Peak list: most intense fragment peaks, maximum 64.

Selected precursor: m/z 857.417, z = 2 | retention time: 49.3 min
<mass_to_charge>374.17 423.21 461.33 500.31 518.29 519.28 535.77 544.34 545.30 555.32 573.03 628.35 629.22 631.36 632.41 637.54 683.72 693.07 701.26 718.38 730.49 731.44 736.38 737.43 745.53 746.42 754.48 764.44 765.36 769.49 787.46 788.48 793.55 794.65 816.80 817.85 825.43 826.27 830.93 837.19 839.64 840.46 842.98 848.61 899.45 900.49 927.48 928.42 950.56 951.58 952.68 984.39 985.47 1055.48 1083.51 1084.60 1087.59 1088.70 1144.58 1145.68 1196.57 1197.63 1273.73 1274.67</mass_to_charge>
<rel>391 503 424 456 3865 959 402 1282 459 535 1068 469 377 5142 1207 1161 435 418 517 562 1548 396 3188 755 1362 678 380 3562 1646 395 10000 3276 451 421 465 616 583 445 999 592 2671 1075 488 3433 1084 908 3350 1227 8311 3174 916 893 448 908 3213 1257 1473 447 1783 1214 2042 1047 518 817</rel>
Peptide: (pyro)-QLSEEGHYGVLGSAGAR
Estimated confidence: 0.99
Molecular formula: C73H112N22O26
Explained intensity: 82%
Cleavages seen: 11 of 16
Precursor neutral mass: 1712.819 Da
Order not fixed by the main ion series: Q1-L2, S3-E4, A14-R17
Peak annotations:
374.17: y4
423.21: b4-H2O
461.33: y5
500.31: y6-H2O
518.29: y6
519.28: y6 M+1
544.34: y11 2+
573.03: y12 2+
628.35: y13-H2O 2+
631.36: y7
632.41: y7 M+1
637.54: y13 2+
730.49: y8
731.44: y8 M+1
736.38: a7 or y15-H2O 2+
745.53: y15 2+
764.44: b7
765.36: b7 M+1
769.49: y9-H2O
787.46: y9
788.48: y9 M+1
848.61: p-H2O 2+
899.45: a8
927.48: b8
928.42: b8 M+1
950.56: y10
951.58: y10 M+1
984.39: b9
985.47: b9 M+1
1055.48: a10
1083.51: b10
1084.60: b10 M+1
1087.59: y11
1088.70: y11 M+1
1144.58: y12
1145.68: y12 M+1
1196.57: b11
1197.63: b11 M+1
1273.73: y13

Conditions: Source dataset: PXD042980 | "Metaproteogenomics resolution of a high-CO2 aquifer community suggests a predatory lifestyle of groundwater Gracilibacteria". Sample conditions: organism: groundwater microbial community; material: filtered groundwater biomass; setting: high-CO2 cold-water geyser groundwater; extract: SDS protein extract, in-gel tryptic digest. The proteins had been digested by trypsin. For these measurements the instrument was LTQ Orbitrap Elite and fragmentation was done by CID. Low-resolution MS/MS; allow 0.5 m/z on fragment masses.